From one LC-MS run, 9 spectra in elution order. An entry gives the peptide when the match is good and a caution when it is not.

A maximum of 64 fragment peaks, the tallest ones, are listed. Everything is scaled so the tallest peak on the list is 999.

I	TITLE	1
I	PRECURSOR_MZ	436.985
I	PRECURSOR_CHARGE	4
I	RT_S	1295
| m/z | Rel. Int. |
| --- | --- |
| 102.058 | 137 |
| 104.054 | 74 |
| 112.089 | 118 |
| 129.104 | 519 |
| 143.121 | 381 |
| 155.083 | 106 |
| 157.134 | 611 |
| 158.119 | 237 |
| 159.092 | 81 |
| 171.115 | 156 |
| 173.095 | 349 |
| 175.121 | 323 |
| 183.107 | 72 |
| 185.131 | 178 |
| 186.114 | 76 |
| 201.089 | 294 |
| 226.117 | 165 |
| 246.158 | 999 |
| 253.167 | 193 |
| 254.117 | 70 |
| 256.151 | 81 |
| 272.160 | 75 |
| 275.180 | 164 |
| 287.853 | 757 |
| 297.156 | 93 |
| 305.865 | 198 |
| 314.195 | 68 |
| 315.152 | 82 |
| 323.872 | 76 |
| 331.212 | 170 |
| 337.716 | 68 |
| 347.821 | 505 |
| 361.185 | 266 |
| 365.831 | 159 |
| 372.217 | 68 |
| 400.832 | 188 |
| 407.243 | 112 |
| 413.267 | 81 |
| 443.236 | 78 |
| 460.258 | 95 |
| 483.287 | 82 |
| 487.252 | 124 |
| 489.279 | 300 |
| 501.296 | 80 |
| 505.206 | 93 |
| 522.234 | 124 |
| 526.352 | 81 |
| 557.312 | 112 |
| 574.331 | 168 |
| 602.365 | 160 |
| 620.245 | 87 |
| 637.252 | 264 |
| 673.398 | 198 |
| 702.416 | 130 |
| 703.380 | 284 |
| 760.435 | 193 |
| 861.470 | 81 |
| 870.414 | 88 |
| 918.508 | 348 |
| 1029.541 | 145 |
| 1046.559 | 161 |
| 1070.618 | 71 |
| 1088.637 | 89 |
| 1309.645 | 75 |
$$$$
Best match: ALAEADKQGTSALKDAR
Posterior probability: 99%
Not ruled out: none close
Modified residues: none | Intensity explained: 34%
Assigned peaks:
112.089,immonium R-NH3
157.134,a2
175.121,y1
185.131,b2
246.158,y2
272.160,internal SAL
361.185,y3
489.279,y4
602.365,y5
673.398,y6
760.435,y7
861.470,y8
918.508,y9
1029.541,y10-NH3
1046.559,y10

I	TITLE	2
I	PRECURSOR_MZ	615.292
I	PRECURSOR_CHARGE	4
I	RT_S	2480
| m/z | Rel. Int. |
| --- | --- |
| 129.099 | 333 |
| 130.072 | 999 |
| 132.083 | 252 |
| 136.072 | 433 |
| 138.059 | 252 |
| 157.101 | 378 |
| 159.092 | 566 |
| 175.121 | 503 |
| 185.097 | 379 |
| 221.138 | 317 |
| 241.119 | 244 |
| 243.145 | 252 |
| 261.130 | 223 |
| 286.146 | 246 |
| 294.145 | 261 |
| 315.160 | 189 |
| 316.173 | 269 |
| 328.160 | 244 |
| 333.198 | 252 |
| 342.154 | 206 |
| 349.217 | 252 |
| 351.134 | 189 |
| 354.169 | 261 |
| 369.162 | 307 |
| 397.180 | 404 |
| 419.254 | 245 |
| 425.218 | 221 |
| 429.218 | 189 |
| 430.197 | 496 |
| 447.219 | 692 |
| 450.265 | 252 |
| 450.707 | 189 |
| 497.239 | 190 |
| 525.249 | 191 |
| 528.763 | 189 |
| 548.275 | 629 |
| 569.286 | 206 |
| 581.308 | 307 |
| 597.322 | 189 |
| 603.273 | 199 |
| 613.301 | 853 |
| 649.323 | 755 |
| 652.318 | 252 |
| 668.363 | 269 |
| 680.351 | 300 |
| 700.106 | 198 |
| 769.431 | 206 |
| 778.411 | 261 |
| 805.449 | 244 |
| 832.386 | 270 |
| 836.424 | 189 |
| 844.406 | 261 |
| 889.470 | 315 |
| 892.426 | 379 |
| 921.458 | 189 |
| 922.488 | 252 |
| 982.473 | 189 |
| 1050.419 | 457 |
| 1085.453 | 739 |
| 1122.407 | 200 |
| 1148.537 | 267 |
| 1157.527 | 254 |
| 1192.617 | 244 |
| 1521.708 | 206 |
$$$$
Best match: AM[Oxidation]TDHATRLPETPEGWTTNSAR
Posterior probability: 60%
Not ruled out: none close
Assigned peaks:
159.092,immonium W
175.121,y1
429.218,y4-H2O
430.197,y4-NH3
450.707,b8 2+
548.275,y5
649.323,y6
892.426,y8

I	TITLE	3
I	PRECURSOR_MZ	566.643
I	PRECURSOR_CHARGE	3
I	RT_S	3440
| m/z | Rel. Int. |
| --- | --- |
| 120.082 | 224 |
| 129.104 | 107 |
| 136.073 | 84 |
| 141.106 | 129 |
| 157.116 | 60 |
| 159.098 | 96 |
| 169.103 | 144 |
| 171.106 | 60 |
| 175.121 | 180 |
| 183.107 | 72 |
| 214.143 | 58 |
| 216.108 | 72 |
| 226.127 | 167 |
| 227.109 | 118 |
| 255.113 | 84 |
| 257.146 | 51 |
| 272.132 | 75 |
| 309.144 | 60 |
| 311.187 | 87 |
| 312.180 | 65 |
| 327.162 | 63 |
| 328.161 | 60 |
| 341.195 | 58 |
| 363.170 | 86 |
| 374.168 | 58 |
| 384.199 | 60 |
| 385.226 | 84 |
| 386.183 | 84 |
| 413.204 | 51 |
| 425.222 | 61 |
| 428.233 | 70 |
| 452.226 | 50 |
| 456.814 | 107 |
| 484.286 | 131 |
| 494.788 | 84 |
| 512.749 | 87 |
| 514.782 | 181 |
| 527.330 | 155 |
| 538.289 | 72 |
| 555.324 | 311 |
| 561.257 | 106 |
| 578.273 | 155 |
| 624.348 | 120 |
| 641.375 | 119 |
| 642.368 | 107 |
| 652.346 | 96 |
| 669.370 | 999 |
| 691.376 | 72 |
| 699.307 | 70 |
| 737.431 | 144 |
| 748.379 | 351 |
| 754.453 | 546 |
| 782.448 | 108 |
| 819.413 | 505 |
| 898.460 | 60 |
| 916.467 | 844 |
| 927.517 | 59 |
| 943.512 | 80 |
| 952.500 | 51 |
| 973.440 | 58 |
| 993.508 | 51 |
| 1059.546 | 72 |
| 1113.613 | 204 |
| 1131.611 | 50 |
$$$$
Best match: RDIVANIPAGIQSGMR
Posterior probability: 99%
Not ruled out: none close
Modified residues: none | Intensity explained: 55%
Assigned peaks:
175.121,y1
255.113,b2-NH3
272.132,b2
385.226,b3
484.286,b4
527.330,a5
538.289,b5-NH3
555.324,b5
578.273,y5
641.375,a6
652.346,b6-NH3
669.370,b6
748.379,y7
754.453,a7
782.448,b7
819.413,y8
898.460,y9-H2O
916.467,y9

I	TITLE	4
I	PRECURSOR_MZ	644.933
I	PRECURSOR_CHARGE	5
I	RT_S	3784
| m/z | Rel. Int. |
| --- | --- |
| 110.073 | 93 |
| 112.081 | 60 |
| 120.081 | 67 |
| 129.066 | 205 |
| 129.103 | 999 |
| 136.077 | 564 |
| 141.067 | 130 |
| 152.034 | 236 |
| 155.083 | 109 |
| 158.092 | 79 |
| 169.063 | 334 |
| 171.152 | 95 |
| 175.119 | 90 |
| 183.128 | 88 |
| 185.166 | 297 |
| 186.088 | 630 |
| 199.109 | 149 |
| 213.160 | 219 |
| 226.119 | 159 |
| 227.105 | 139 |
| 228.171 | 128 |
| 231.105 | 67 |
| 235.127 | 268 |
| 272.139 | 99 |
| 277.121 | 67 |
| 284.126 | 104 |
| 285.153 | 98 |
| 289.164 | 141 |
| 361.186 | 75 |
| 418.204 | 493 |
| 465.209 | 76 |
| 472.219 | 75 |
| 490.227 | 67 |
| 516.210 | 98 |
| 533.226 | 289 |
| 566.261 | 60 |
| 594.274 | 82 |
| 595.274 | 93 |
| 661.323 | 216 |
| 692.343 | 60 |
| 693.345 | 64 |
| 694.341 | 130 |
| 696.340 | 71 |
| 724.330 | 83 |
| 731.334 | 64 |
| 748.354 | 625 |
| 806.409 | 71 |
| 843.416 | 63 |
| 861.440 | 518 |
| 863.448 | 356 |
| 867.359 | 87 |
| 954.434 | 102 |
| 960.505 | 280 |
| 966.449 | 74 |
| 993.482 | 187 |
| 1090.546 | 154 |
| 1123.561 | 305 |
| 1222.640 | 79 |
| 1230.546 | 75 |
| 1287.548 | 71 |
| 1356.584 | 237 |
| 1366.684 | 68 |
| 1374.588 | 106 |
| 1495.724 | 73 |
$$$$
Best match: GQVIVKPGAYTPHTEFEGSVYVLSKDEGGR
Posterior probability: 90%
Not ruled out: none close
Modified residues: none | Intensity explained: 61%
Assigned peaks:
110.073,immonium H
120.081,immonium F
129.066,internal GA
136.077,immonium Y
158.092,a2
169.063,b2-NH3
175.119,y1
185.166,internal VI-CO
186.088,b2
213.160,internal VI
226.119,internal PGA
228.171,internal VK
272.139,y3-NH3
285.153,b3
289.164,y3
418.204,y4
465.209,internal PHTE
490.227,internal PGAYT
516.210,y5-NH3
533.226,y5
661.323,y6
731.334,y7-NH3
748.354,y7
843.416,y8-H2O
861.440,y8
863.448,b16 2+
960.505,y9
1123.561,y10
1222.640,y11
1366.684,y13
1495.724,y14

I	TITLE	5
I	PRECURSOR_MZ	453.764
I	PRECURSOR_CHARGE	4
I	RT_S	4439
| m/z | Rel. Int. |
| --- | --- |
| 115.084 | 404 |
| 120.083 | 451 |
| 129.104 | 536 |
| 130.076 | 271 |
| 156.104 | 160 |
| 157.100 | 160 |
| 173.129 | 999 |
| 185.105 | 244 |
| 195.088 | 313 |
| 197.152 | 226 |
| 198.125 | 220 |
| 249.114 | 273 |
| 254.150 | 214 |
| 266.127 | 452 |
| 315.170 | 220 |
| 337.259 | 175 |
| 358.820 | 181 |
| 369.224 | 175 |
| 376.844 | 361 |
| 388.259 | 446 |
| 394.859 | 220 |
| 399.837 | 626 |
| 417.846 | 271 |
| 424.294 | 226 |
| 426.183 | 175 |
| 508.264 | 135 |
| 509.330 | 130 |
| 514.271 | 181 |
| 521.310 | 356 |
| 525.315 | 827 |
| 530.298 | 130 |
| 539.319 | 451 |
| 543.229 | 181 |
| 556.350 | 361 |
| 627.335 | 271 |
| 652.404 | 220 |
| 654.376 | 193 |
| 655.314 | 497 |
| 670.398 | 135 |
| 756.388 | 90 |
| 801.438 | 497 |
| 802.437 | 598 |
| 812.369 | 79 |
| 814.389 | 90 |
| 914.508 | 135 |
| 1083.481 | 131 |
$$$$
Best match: KILSNLAASLFEHGAIK
Posterior probability: 90%
Not ruled out: none close
Modified residues: none | Intensity explained: 37%
Assigned peaks:
120.083,immonium F
129.104,y1-H2O
266.127,internal HGA
315.170,internal LSN
337.259,b3-H2O
388.259,y4
424.294,b4-H2O
525.315,y5
539.319,b5-NH3
556.350,b5
652.404,b6-NH3
801.438,y7
914.508,y8

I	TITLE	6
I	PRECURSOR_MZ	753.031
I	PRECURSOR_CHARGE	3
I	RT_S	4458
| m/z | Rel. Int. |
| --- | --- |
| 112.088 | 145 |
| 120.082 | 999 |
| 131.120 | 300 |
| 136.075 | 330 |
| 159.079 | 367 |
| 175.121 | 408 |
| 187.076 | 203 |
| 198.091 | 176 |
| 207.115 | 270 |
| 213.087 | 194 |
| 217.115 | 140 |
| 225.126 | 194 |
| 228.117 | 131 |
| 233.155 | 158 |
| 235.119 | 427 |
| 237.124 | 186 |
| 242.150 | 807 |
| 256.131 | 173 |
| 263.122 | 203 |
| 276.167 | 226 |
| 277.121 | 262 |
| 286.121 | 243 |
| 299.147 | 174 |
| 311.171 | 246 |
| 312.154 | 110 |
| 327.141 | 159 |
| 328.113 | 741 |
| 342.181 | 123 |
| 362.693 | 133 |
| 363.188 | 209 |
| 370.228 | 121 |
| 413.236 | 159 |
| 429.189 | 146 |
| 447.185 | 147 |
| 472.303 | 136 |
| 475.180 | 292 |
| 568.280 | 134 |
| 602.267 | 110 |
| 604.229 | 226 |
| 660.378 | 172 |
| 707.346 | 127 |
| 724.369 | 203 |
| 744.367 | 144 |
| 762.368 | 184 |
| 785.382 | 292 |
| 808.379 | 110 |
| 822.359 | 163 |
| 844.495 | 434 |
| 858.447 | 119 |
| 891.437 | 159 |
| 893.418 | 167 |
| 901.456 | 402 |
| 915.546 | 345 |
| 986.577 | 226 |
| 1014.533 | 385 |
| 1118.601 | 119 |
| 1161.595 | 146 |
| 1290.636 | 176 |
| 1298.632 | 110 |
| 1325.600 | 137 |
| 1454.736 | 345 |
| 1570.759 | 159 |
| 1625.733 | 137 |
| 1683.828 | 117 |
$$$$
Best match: IQSFPDDFEFLGSNTEVRR
Posterior probability: 90%
Not ruled out: none close
Modified residues: none | Intensity explained: 43%
Assigned peaks:
112.088,immonium R-NH3
120.082,immonium F
175.121,y1
225.126,b2-NH3
242.150,b2
311.171,b3-H2O
312.154,b3-NH3
328.113,internal PDD
447.185,internal SFPD
475.180,internal FPDD
604.229,internal PDDFE
660.378,y5
785.382,y13 2+
891.437,y15 2+
901.456,y8-NH3
1014.533,y9-NH3
1161.595,y10-NH3
1290.636,y11-NH3
1454.736,y12

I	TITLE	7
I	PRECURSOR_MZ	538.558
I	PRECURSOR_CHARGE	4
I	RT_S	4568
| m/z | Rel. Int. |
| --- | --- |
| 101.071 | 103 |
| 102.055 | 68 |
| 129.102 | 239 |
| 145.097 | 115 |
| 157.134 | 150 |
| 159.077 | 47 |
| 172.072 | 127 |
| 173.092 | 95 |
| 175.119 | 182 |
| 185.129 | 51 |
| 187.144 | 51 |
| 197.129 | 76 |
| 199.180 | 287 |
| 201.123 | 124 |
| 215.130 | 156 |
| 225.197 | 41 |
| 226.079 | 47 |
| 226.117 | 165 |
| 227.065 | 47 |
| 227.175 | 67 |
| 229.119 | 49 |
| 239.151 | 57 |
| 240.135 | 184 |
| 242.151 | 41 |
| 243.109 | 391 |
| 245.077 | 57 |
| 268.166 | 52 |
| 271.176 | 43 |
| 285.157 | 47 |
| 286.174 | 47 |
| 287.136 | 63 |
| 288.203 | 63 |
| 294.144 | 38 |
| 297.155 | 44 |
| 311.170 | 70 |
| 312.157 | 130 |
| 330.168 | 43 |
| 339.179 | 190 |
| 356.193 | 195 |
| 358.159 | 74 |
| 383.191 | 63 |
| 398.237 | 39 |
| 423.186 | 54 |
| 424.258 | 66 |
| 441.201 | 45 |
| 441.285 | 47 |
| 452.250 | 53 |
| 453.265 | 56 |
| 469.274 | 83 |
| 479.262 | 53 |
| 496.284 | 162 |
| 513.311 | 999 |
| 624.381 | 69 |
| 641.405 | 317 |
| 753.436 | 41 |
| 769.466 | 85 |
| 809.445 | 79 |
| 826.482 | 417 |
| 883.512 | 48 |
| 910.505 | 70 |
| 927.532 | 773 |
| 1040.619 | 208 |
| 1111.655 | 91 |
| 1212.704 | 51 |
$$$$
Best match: LINGAIEDLTAITGQKPQLR
Posterior probability: 99%
Not ruled out: none close
Modified residues: none | Intensity explained: 76%
Assigned peaks:
101.071,immonium Q
102.055,immonium E
145.097,internal TA-CO
157.134,internal AI-CO
159.077,internal TG
172.072,internal NG
173.092,internal TA
175.119,y1
185.129,internal AI
199.180,a2
201.123,internal DL-CO
226.117,internal PQ
227.065,internal ED-H2O
227.175,b2
229.119,internal DL
242.151,internal QL
243.109,internal NGA
245.077,internal ED
268.166,internal LTA-H2O
271.176,y2-NH3
285.157,internal ING
286.174,internal LTA
287.136,internal TGQ
288.203,y2
356.193,internal INGA
358.159,internal IED
398.237,b4
452.250,b5-NH3
469.274,b5
496.284,y4-NH3
513.311,y4
624.381,y5-NH3
641.405,y5
769.466,y6
826.482,y7
910.505,y8-NH3
927.532,y8
1040.619,y9
1111.655,y10
1212.704,y11

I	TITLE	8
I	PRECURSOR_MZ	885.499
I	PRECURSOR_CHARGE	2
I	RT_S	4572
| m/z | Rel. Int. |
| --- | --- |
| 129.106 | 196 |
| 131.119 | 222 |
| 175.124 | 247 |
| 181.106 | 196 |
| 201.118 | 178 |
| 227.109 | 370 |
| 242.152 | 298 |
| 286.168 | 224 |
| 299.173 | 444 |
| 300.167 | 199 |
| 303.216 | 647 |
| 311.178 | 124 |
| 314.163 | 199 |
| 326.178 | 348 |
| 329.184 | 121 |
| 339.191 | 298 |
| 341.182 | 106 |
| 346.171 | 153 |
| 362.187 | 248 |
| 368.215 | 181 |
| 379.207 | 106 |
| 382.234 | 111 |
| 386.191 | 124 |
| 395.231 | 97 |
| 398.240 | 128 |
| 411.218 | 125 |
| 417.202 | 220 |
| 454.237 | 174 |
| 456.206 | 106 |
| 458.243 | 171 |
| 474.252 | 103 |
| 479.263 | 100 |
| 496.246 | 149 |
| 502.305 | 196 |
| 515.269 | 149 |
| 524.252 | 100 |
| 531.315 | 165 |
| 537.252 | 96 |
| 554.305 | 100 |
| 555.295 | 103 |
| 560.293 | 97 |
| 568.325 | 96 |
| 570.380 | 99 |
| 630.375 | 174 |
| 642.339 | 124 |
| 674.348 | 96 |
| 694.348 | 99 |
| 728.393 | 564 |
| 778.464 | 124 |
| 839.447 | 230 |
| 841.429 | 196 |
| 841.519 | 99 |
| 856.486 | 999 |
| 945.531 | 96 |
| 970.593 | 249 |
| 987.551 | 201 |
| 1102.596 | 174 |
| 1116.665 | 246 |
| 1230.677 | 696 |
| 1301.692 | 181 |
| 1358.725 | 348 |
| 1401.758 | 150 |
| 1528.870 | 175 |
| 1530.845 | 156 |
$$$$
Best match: IQGIGANFIPEVLDRK
Posterior probability: 90%
Not ruled out: none close
Modified residues: none | Intensity explained: 31%
Assigned peaks:
242.152,b2
299.173,b3
303.216,y2
395.231,b4-NH3
531.315,y4
839.447,y7-NH3
856.486,y7
1230.677,y10
1358.725,y12
1528.870,y14

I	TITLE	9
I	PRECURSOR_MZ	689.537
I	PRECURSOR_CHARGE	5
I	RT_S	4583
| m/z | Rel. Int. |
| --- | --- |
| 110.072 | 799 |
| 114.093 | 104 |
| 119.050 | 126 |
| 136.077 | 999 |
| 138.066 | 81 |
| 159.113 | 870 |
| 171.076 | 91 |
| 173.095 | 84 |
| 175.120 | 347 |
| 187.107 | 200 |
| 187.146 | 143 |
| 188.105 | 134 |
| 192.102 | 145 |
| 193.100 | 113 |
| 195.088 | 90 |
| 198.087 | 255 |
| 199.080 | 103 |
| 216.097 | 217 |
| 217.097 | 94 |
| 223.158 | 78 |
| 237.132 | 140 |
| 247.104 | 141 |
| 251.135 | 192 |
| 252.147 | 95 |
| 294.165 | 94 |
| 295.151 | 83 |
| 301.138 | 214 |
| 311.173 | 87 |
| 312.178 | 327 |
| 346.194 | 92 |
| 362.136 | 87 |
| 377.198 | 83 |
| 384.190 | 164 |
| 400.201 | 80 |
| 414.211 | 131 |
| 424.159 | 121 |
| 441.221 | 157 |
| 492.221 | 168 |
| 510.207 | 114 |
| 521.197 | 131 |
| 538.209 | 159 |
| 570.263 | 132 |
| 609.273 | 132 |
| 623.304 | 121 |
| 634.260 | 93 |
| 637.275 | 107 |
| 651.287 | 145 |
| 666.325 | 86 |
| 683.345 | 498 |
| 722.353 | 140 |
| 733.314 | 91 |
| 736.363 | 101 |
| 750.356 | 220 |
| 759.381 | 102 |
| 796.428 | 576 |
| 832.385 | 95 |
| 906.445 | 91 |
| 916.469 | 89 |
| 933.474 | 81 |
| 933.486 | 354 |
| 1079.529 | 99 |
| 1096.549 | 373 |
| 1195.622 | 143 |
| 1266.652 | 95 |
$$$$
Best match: SVNTIVNNDGHLVGYNTDYTAVYHLLEEHR
Posterior probability: 90%
Not ruled out: none close
Modified residues: none | Intensity explained: 61%
Assigned peaks:
110.072,immonium H
136.077,immonium Y
159.113,a2
175.120,y1
187.107,b2
195.088,internal GH
198.087,internal NT-H2O
216.097,internal NT
294.165,y2-H2O
295.151,y2-NH3
312.178,y2
384.190,b4-H2O
414.211,internal YHL
424.159,internal NDGH
441.221,y3
570.263,y4
666.325,y5-NH3
683.345,y5
796.428,y6
916.469,y7-NH3
933.486,y7
1079.529,y8-NH3
1096.549,y8
1195.622,y9
1266.652,y10

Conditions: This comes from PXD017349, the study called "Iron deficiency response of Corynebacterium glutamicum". Sample organism: Corynebacterium glutamicum ATCC 13032. Sample conditions: strain: ATCC 13032; genotype: wild type; material: cells; medium: glucose minimal medium; time: late exponential phase; treatment: regular iron; dose: 36 µM iron. Protein cleavage by trypsin. Mass spectrometer: TripleTOF 6600.